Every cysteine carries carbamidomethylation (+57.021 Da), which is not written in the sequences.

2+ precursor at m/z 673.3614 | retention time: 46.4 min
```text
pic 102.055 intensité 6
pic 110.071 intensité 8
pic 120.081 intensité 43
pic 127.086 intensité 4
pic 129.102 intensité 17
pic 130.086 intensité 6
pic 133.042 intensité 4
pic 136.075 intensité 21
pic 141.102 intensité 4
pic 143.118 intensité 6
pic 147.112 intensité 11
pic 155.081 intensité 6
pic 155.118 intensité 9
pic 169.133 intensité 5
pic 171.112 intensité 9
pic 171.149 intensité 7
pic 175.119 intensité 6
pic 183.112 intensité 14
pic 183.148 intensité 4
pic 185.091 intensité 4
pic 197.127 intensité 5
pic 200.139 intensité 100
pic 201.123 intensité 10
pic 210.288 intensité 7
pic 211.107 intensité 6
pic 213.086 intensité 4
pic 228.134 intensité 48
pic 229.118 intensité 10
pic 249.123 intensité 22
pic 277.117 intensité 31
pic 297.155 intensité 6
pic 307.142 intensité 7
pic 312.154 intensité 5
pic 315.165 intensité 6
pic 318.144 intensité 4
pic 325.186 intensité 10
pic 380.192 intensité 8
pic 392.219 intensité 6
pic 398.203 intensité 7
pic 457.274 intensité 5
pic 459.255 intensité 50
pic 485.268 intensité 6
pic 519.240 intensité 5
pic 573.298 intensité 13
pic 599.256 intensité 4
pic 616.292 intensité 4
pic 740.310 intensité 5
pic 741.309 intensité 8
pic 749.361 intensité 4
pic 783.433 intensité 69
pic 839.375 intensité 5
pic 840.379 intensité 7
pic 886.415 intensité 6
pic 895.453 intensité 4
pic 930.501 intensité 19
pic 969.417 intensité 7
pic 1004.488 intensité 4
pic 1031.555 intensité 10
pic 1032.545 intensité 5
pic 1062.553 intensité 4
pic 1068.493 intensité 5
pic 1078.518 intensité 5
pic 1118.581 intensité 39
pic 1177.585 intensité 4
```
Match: NISTFPLNPGGTK - 99%
Modified residues: none | Chemical formula: C60H96N16O19 | Theoretical neutral mass: 1344.7038 Da | Precursor mass error: +3.3 ppm | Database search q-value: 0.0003 | Protein match: Arginine kinase-like (LOC116308988, A0A6P8J6I9) | Residues: 145-157 | Measured neutral mass: 1344.708 Da
What each peak is:
```text
pic 102.055 intensité 6 <unknown>
pic 110.071 intensité 8 <unknown>
pic 120.081 intensité 43 <Imm-F>
pic 127.086 intensité 4 <internal PG-28>
pic 129.102 intensité 17 <y_1-18>
pic 130.086 intensité 6 <y_1-17>
pic 133.042 intensité 4 <unknown>
pic 136.075 intensité 21 <unknown>
pic 141.102 intensité 4 <unknown>
pic 143.118 intensité 6 <unknown>
pic 147.112 intensité 11 <y_1>
pic 155.081 intensité 6 <internal PG>
pic 155.118 intensité 9 <unknown>
pic 169.133 intensité 5 <unknown>
pic 171.112 intensité 9 <unknown>
pic 171.149 intensité 7 <unknown>
pic 175.119 intensité 6 <unknown>
pic 183.112 intensité 14 <internal IS-18>
pic 183.148 intensité 4 <unknown>
pic 185.091 intensité 4 <unknown>
pic 197.127 intensité 5 <unknown>
pic 200.139 intensité 100 <a_2>
pic 201.123 intensité 10 <internal IS>
pic 210.288 intensité 7 <unknown>
pic 211.107 intensité 6 <b_2-17>
pic 213.086 intensité 4 <unknown>
pic 228.134 intensité 48 <b_2>
pic 229.118 intensité 10 <unknown>
pic 249.123 intensité 22 <internal TF>
pic 277.117 intensité 31 <unknown>
pic 297.155 intensité 6 <b_3-18>
pic 307.142 intensité 7 <unknown>
pic 312.154 intensité 5 <unknown>
pic 315.165 intensité 6 <b_3>
pic 318.144 intensité 4 <unknown>
pic 325.186 intensité 10 <internal PLN>
pic 380.192 intensité 8 <unknown>
pic 392.219 intensité 6 <y_8^2>
pic 398.203 intensité 7 <b_4-18>
pic 457.274 intensité 5 <unknown>
pic 459.255 intensité 50 <y_5>
pic 485.268 intensité 6 <unknown>
pic 519.240 intensité 5 <unknown>
pic 573.298 intensité 13 <y_6>
pic 599.256 intensité 4 <unknown>
pic 616.292 intensité 4 <unknown>
pic 740.310 intensité 5 <unknown>
pic 741.309 intensité 8 <unknown>
pic 749.361 intensité 4 <unknown>
pic 783.433 intensité 69 <y_8>
pic 839.375 intensité 5 <unknown>
pic 840.379 intensité 7 <unknown>
pic 886.415 intensité 6 <unknown>
pic 895.453 intensité 4 <unknown>
pic 930.501 intensité 19 <y_9>
pic 969.417 intensité 7 <unknown>
pic 1004.488 intensité 4 <unknown>
pic 1031.555 intensité 10 <y_10>
pic 1032.545 intensité 5 <unknown>
pic 1062.553 intensité 4 <unknown>
pic 1068.493 intensité 5 <unknown>
pic 1078.518 intensité 5 <unknown>
pic 1118.581 intensité 39 <y_11>
pic 1177.585 intensité 4 <unknown>
```

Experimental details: Origin (species): Actinia fragacea. Sample conditions: material: nematocysts; extract: SDT buffer protein extract, trypsin digest. Protease: trypsin. The instrument used was Q Exactive HF.